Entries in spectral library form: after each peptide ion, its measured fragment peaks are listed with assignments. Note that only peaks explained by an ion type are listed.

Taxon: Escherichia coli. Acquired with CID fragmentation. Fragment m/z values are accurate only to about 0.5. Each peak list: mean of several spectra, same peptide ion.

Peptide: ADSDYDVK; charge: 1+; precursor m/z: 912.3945
524.30	29 [y4]
552.20	8 [b5]
649.20	19 [b6-H2O]
667.30	32 [b6]
726.40	100 [y6]
727.40	5 [y6 13C]
748.30	15 [b7-H2O]
766.30	25 [b7]
Certainty: 99%

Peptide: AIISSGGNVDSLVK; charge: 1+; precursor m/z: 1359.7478
446.40	21 [y4]
561.40	16 [y5]
781.40	15 [b9-H2O]
799.40	33 [b9]
800.40	14 [b9 13C]
888.40	24 [y9]
914.30	35 [b10]
975.50	25 [y10]
976.50	15 [y10 13C]
1001.40	17 [b11]
1062.50	48 [y11]
1063.50	22 [y11 13C]
1096.40	21 [b12-H2O]
1097.40	16 [b12-H2O 13C]
1114.40	26 [b12]
1115.50	15 [b12 13C]
1175.60	31 [y12]
1176.60	17 [y12 13C]
1195.40	23 [b13-H2O]
1196.40	20 [b13-H2O 13C]
1213.40	43 [b13]
1214.40	20 [b13 13C]
1341.60	100 [precursor-H2O]
Certainty: 99%

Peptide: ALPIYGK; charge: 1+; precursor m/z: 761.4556
367.20	24 [y3 or a4]
530.20	8 [a5]
558.30	17 [b5]
577.40	100 [y5]
578.40	31 [y5 13C]
615.30	12 [b6]
616.40	3 [b6 13C]
Certainty: 99%

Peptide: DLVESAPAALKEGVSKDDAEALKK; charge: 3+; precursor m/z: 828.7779
597.20	4 [b6-H2O]
615.30	3 [b6]
631.00	4 [y12²⁺]
659.40	5 [y6]
720.00	10 [y21³⁺]
747.00	9 [y22-H2O³⁺]
753.00	51 [y22³⁺]
774.40	4 [y7]
816.10	3 [y15²⁺]
889.40	4 [y8]
913.50	4 [b18²⁺]
926.70	7 [y18-H2O²⁺]
935.70	95 [y18²⁺]
971.30	27 [y19²⁺]
1005.80	9 [y20-H2O²⁺]
1014.80	72 [y20²⁺]
1070.30	24 [y21-H2O²⁺]
1079.30	100 [y21²⁺]
1105.60	4 [b22²⁺]
1128.80	31 [y22²⁺]
1169.80	9 [b23²⁺]
Certainty: 99%